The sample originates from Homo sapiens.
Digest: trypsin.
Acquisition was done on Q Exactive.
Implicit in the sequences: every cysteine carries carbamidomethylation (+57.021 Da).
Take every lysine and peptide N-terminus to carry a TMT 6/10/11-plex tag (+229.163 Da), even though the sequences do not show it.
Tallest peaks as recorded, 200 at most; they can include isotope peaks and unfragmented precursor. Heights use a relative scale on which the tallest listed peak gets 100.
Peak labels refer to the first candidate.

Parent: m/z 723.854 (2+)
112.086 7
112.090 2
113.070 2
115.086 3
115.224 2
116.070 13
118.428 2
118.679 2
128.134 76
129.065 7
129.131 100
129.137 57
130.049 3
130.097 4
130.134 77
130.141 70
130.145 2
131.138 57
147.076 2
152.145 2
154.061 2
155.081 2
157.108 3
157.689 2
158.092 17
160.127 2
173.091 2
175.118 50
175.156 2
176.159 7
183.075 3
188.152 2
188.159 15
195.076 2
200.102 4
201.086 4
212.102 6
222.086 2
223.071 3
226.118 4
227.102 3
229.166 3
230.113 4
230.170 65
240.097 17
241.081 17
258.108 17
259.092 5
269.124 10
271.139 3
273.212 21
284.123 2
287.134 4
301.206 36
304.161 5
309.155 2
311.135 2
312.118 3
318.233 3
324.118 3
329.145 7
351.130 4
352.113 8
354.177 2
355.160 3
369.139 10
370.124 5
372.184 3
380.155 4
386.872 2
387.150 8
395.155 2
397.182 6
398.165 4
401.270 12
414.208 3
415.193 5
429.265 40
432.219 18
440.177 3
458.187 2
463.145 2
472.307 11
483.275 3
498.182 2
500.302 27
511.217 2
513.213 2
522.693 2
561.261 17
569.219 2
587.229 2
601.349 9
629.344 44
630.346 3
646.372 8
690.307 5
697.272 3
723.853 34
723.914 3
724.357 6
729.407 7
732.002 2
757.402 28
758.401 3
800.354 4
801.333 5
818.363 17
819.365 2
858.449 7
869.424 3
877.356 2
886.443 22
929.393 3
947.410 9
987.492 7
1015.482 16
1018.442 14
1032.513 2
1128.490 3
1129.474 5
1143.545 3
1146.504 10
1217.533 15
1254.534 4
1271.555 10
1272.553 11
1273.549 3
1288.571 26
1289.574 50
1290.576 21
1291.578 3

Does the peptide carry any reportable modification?
The answer is no.

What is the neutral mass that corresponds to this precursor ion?
It is 1445.693 Da, since (m/z − 1.00728) × 2 gives that value.

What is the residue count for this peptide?
10 residues in total.

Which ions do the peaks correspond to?
112.09 -> imm. R-NH3, 128.13 -> reporter, 129.13 -> reporter, 129.14 -> reporter, 130.13 -> reporter, 130.14 -> reporter, 130.15 -> reporter, 131.14 -> reporter, 157.11 -> y1-H2O, 158.09 -> y1-NH3, 173.09 -> internal AE-CO, 175.12 -> y1, 183.08 -> internal AE-H2O, 200.10 -> internal QA, 201.09 -> internal AE, 230.11 -> internal EQ-CO, 230.17 -> intact tag, 240.10 -> internal EQ-H2O, 241.08 -> internal EE-H2O, 258.11 -> internal EQ, 259.09 -> internal EE, 273.21 -> a1, 287.13 -> y2-NH3, 301.21 -> b1, 304.16 -> y2, 311.14 -> internal QAE-H2O, 329.15 -> internal QAE, 369.14 -> internal EQE-H2O, 387.15 -> internal EQE, 401.27 -> a2, 414.21 -> y3-H2O, 415.19 -> y3-NH3, 429.27 -> b2, 432.22 -> y3, 458.19 -> internal AEQE, 472.31 -> a3, 483.28 -> b3-NH3, 500.30 -> b3, 561.26 -> y4, 601.35 -> a4, 629.34 -> b4, 630.35 -> b4 isotope, 690.31 -> y5, 723.85 -> precursor^2, 724.36 -> precursor^2 isotope, 729.41 -> a5, 757.40 -> b5, 758.40 -> b5 isotope, 800.35 -> y6-H2O, 801.33 -> y6-NH3, 818.36 -> y6, 819.37 -> y6 isotope, 858.45 -> a6, 869.42 -> b6-NH3, 886.44 -> b6, 929.39 -> y7-H2O, 947.41 -> y7, 987.49 -> a7, 1015.48 -> b7, 1018.44 -> y8, 1128.49 -> y9-H2O, 1129.47 -> y9-NH3, 1143.55 -> b8, 1146.50 -> y9

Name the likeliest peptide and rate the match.
1. AQAEQEEQER: 99%

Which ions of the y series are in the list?
y1, y2, y3, y4, y5, y6, y7, y8 and y9.

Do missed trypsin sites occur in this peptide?
Missed cleavages: none.

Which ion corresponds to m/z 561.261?
m/z 561.261 is y4: the last 4 residues (EQER), charge 1+.

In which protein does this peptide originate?
MAP7 domain-containing protein 1 (MAP7D1, Q3KQU3), residues 662 to 671.